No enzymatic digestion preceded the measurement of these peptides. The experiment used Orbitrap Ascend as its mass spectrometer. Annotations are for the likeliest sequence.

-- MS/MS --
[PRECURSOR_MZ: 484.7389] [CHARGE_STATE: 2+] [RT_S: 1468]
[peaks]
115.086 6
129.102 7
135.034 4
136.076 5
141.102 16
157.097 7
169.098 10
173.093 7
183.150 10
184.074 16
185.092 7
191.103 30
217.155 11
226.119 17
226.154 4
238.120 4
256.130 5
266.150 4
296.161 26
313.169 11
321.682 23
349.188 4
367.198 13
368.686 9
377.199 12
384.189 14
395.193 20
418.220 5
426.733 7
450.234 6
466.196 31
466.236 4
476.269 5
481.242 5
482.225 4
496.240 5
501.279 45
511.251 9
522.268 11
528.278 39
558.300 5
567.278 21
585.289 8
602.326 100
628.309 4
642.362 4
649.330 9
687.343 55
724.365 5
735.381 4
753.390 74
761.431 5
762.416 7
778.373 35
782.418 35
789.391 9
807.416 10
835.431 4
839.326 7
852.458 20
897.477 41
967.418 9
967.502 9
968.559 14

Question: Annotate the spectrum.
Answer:
y2+ +TA	191.103
y6+	585.289
b2+ +SP	185.092
b3+ +A	256.130
b4+ +Q	384.189
b5+ +P	481.242
b7+ +PA	649.330
b8+ +E	778.373
y2-H2O+	173.093
y6-H2O+	567.278
b3-H2O+	238.120
a2+	157.097

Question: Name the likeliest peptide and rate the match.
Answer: SPAQPPAETA, probability 99%

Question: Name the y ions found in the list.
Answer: y2 and y6.

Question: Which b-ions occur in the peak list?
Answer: b2, b3, b4, b5, b7 and b8.

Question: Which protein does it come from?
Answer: Probable carboxypeptidase X1 (CPXM1, Q96SM3), residues 47 to 56.